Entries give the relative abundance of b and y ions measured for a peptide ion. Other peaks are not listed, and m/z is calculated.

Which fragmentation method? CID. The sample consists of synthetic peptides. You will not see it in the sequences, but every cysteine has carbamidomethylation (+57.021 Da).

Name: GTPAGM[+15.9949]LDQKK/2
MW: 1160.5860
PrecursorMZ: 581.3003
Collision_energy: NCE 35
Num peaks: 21
256.129 1 b3
275.208 1 y2
327.166 1 b4
384.188 1 b5
403.266 4 y3
418.221 1 y7(2+)
453.739 1 y8(2+)
502.266 100 y9(2+)
508.247 1 b10(2+)
518.293 2 y4
531.223 1 b6
552.790 1 y10(2+)
631.377 1 y5
644.307 1 b7
759.334 3 b8
778.413 1 y6
835.434 5 y7
887.393 1 b9
906.471 2 y8
1003.524 5 y9
1015.488 1 b10

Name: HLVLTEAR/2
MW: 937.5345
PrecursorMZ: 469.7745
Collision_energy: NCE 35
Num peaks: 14
175.119 2 y1
246.156 27 y2
251.150 56 b2
350.219 9 b3
375.199 1 y3
401.245 1 y7(2+)
463.303 4 b4
476.246 4 y4
564.350 1 b5
589.330 28 y5
688.399 100 y6
693.393 19 b6
764.430 1 b7
801.483 20 y7

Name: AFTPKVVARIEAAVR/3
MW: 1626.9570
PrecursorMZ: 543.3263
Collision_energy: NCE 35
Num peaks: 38
173.116 1 y3(2+)
175.119 2 y1
219.113 6 b2
273.156 1 y5(2+)
273.158 1 b5(2+)
274.187 2 y2
320.160 6 b3
329.698 1 y6(2+)
345.224 1 y3
372.226 1 b7(2+)
407.745 1 b8(2+)
407.748 1 y7(2+)
416.262 5 y4
417.213 1 b4
443.267 4 y8(2+)
485.795 2 b9(2+)
492.801 13 y9(2+)
542.335 2 y10(2+)
542.337 2 b10(2+)
545.304 1 y5
545.308 1 b5
606.383 9 y11(2+)
606.859 9 b11(2+)
642.377 1 b12(2+)
644.377 1 b6
654.909 100 y12(2+)
658.388 4 y6
677.896 2 b13(2+)
705.433 28 y13(2+)
727.430 5 b14(2+)
743.445 2 b7
778.967 2 y14(2+)
814.482 1 b8
814.489 1 y7
885.526 1 y8
970.583 1 b9
1083.663 1 y10
1083.667 1 b10